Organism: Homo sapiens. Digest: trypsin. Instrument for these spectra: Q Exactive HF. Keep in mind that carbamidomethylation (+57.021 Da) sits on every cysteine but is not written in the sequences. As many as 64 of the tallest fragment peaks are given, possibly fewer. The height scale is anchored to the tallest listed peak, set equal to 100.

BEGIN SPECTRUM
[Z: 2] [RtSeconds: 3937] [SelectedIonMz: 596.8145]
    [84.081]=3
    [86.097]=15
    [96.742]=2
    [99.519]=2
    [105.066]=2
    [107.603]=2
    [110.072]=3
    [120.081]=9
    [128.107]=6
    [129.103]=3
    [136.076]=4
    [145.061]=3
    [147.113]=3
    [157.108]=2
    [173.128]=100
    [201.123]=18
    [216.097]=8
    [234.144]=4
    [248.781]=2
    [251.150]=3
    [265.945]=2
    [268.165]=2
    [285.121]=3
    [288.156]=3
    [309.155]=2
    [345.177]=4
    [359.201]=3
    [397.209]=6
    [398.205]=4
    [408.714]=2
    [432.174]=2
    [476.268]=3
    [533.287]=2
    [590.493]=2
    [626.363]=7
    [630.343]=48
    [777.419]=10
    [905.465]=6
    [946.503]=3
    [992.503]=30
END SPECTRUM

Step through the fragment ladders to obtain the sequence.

A neutral mass of 1191.614 Da follows from the precursor at m/z 596.8145 with charge 2+.

The y series is read from the C-terminus and starts from water plus a proton (19.018):
y1 147.113: +128.095 = K
y2 234.144: +87.031 = S
y4 476.268: +242.124 = a gap that may be E + L/I, or K + N (this step gives no order)
y5 533.287: +57.019 = G
y6 630.343: +97.056 = P
y7 777.419: +147.076 = F
y? 905.465: +128.046 = a gap that may be Q, or A + G (this step gives no order)
y? 992.503: +87.038 = S
Last y ion to whole peptide (MH+): 200.12 = a gap that may be L/I + S, or T + V (this step gives no order)

For the b series, read from the N-terminus and start from a proton (1.007):
b2 201.123: +200.116 = a gap that may be L/I + S, or T + V (this step gives no order)
b3 288.156: +87.033 = S
b4 345.177: +57.021 = G

b 345.177 plus y 777.419 differs from the neutral mass plus two protons by 71.03 = A

Putting the steps together: [gap 200.116]SGAFPG[gap 242.124]SK. This is not a full sequence.

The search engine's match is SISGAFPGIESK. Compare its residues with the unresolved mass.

200.116 Da is SI, whose residues add up to 200.116.
242.124 Da is IE, whose residues add up to 242.127.
Peptide mass: 1191.614 Da (calculated).

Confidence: confident, 99%
Fragment ions: imm. K-NH3 = 84.08; imm. L/I = 86.10; imm. F = 120.08; y1-H2O = 129.10; internal SG = 145.06; y1 = 147.11; a2 = 173.13; b2 = 201.12; internal SGA = 216.10; y2 = 234.14; internal PGI = 268.17; b3 = 288.16; b4 = 345.18; internal PGIE = 397.21; b5-H2O = 398.21; y4 = 476.27; y5 = 533.29; y6 = 630.34; y7 = 777.42; y9 = 905.47; y10 = 992.50